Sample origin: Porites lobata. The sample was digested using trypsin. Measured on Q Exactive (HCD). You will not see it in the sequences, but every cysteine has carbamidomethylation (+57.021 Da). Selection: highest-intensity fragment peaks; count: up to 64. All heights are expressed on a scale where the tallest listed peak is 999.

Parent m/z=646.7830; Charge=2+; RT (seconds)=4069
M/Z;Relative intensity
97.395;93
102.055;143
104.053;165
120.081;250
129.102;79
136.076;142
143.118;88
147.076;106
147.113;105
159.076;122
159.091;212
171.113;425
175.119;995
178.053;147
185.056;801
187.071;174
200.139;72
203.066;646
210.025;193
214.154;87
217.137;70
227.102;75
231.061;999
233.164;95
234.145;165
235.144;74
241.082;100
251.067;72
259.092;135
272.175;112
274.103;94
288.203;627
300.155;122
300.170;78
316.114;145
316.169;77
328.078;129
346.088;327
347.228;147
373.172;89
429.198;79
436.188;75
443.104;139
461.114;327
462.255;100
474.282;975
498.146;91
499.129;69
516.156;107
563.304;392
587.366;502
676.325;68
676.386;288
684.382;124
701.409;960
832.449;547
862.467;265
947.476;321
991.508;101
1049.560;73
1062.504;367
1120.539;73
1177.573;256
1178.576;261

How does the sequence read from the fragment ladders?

The precursor at m/z 646.7830, charge 2+, has a neutral mass of 1291.551 Da.

y series from the C-terminal end, starting value H2O + H+ (19.018):
y1 175.119: +156.101 = R
y2 288.203: +113.084 = L/I
y3 474.282: +186.079 = W
y4 587.366: +113.084 = L/I
y5 701.409: +114.043 = N
y6 832.449: +131.040 = M
y7 947.476: +115.027 = D
y8 1062.504: +115.028 = D
Difference between MH+ and the last y ion: 230.05 = a mass that would fit D + D

From the N-terminus, the b series, with one proton (1.007) as its origin:
b2 231.061: +230.054 = a mass that would fit D + D
b3 346.088: +115.027 = D
b4 461.114: +115.026 = D

That gives (230.054 Da)DDMNLWLR; these steps do not settle the rest. Each L may be isoleucine.

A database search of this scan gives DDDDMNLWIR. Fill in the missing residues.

230.054 Da is DD, whose residues add up to 230.054.
Its calculated mass is 1291.550 Da, and the precursor gives 1291.551.

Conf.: high, 99%
Matched peaks: [(104.053, "imm M"), (159.091, "imm W"), (175.119, "y1"), (203.066, "a2"), (231.061, "b2"), (272.175, "int LW-CO"), (288.203, "y2"), (300.170, "int LW"), (328.078, "b3-H2O"), (346.088, "b3"), (443.104, "b4-H2O"), (461.114, "b4"), (474.282, "y3"), (587.366, "y4"), (684.382, "y5-NH3"), (701.409, "y5"), (832.449, "y6"), (947.476, "y7"), (1062.504, "y8")]
Probably co-isolated: IGEEWITDLSK [z=2] - y1 147.113, b2 171.113, y2 234.145, b3 300.155, y3 347.228, b4 429.198, y4 462.255, y5 563.304, y6 676.386, y7 862.467, y8 991.508, y10 1177.573